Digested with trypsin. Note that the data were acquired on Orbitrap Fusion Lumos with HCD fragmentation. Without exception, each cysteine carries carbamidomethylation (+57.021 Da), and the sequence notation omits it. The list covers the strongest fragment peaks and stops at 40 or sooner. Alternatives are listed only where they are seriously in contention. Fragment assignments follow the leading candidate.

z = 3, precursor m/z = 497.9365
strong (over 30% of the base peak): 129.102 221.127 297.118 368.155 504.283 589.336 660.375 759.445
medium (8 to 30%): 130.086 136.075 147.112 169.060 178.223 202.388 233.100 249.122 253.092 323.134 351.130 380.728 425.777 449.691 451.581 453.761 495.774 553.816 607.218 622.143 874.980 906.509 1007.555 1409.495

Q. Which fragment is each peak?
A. 147.112 is y1 +K, 589.336 is y5, 660.375 is y6 +A, 759.445 is y7 +V, 906.509 is y8 +F, 453.761 is y8^2, 1007.555 is y9 +T, 504.283 is y9^2, 553.816 is y10^2 +V, 129.102 is y1-18, 130.086 is y1-17, 495.774 is y9-17^2, 169.060 is b2-18, 297.118 is b3-18, 368.155 is b4-18, 221.127 is int TF-28, 249.122 is int TF

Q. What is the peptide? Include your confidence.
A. EGQAVTFVATRGQK
Est. probability: 99%
Not ruled out: none

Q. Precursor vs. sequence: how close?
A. Theory gives m/z 497.9353; the error is then +2.4 ppm.